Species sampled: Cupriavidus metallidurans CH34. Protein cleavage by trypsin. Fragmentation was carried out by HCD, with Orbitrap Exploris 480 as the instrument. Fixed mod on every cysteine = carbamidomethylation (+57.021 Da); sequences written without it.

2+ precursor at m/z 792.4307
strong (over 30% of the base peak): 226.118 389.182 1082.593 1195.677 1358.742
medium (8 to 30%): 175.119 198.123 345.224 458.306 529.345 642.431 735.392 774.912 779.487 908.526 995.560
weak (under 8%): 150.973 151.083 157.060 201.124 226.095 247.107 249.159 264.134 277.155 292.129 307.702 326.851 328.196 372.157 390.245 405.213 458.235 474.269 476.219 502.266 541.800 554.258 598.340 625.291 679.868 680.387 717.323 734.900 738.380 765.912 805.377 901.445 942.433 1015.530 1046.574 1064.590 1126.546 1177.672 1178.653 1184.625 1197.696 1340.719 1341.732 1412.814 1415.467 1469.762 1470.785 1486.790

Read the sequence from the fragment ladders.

The precursor's neutral mass is 1582.847 Da, given m/z 792.4307 and charge 2+.

Reading from the C-terminal end, the y series starts at water plus a proton (19.018):
y1 175.119: +156.101 = R
y3 345.224: +170.105 = a gap consistent with A + V, or G + L/I
y4 458.306: +113.082 = L/I
y5 529.345: +71.039 = A
y6 642.431: +113.086 = L/I
y7 779.487: +137.056 = H
y8 908.526: +129.039 = E
y9 995.560: +87.034 = S
y10 1082.593: +87.033 = S
y11 1195.677: +113.084 = L/I
y12 1358.742: +163.065 = Y
y13 1486.790: +128.048 = Q
Gap between the last y ion and the whole peptide (MH+): 97.06 = P

b series, read from the N-terminus, beginning at a proton (1.007):
b2 226.118: +225.111 = a gap consistent with P + Q
b3 389.182: +163.064 = Y
b4 502.266: +113.084 = L/I
b 805.377: +303.111 = an unread stretch
b 942.433: +137.056 = H
b 1126.546: +184.113 = a gap consistent with A + L/I

Sequence with mass gaps: PQYLSSEHLAL[gap 170.105]R. Mass does not tell L from I, so L stands for either.

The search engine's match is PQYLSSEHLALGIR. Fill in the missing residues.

- GI: calculated 170.106, observed 170.105
Peptide mass: 1582.847 Da (calculated).

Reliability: confident
Assignments: 226.118 -> b2, 1082.593 -> y10, 1358.742 -> y12, 1195.677 -> y11, 389.182 -> b3, 995.560 -> y9, 779.487 -> y7, 198.123 -> a2, 529.345 -> y5, 735.392 -> y13-NH3++, 908.526 -> y8, 175.119 -> y1, 642.431 -> y6, 345.224 -> y3, 458.306 -> y4, 292.129 -> int(QY), 679.868 -> y12++, 541.800 -> y10++, 474.269 -> a4, 734.900 -> y13-H2O++, 1486.790 -> y13, 264.134 -> int(QY-CO), 598.340 -> y11++, 502.266 -> b4, 1341.732 -> y12-H2O M+1, 1469.762 -> y13-NH3, 1178.653 -> y11-NH3, 942.433 -> b8, 249.159 -> int(YL-CO), 1064.590 -> y10-H2O, 1340.719 -> y12-H2O, 390.245 -> y7++, 1177.672 -> y11-H2O, 277.155 -> int(YL), 405.213 -> int(QYL), 372.157 -> b3-NH3, 1126.546 -> b10, 805.377 -> b7, 328.196 -> y3-NH3, 201.124 -> int(LS)